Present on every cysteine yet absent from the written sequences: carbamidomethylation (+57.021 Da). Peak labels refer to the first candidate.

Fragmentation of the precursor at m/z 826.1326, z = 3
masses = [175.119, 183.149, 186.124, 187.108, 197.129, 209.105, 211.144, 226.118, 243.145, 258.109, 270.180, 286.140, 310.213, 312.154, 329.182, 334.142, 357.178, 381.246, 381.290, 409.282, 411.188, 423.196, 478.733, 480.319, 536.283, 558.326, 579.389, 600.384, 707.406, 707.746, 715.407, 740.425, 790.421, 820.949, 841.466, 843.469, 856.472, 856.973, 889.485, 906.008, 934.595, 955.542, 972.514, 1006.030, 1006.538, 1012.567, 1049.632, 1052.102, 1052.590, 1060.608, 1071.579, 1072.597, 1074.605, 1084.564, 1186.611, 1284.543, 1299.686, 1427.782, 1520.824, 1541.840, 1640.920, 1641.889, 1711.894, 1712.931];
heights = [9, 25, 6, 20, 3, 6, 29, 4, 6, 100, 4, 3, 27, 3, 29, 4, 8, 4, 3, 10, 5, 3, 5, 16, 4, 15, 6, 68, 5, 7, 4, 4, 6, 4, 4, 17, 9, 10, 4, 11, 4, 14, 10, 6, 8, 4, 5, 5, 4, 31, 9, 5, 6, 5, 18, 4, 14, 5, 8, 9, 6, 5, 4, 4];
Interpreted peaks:
175.119 y1 +R
600.384 y5
715.407 y6 +D
843.469 y8 +GA
972.514 y9 +E
1071.579 y10 +V
1186.611 y11 +D
1299.686 y12 +I
1427.782 y13 +K
1541.840 y14 +N
1640.920 y15 +V
820.949 y15^2
856.472 y16^2 +A
906.008 y17^2 +V
955.542 y18^2 +V
1060.608 y20^2 +PI
258.109 b3 +AAD
357.178 b4 +V
1052.102 y20-17^2
329.182 a4
183.149 int(PI-28)
197.129 int(VP)
211.144 int(PI)
243.145 int(NK)
270.180 int(VVA)
286.140 int(ADV)
310.213 int(VPI)
312.154 int(DVP)
409.282 int(VPIV)
480.319 int(PIVVA)
579.389 int(PIVVAV)
856.973 y16^2+i
Call: AADVPIVVAVNKIDVEGADPTKVR
Estimated confidence: 99%
Other possibilities: n/a
Elemental formula: C109H186N30O35; Monoisotopic mass: 2475.3697 Da; Matched intensity: 74%; Backbone bonds with an ion: 16 of 23; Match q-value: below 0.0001; Neutral mass: 2475.376 Da; Order not fixed by the main ion series: A1-D3, P5-I6, G17-A18, P20-V23

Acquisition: Sample from Streptomyces peucetius subsp. caesius. Digestion protease: trypsin. Instrument used: Q Exactive HF. Fragmentation used: HCD.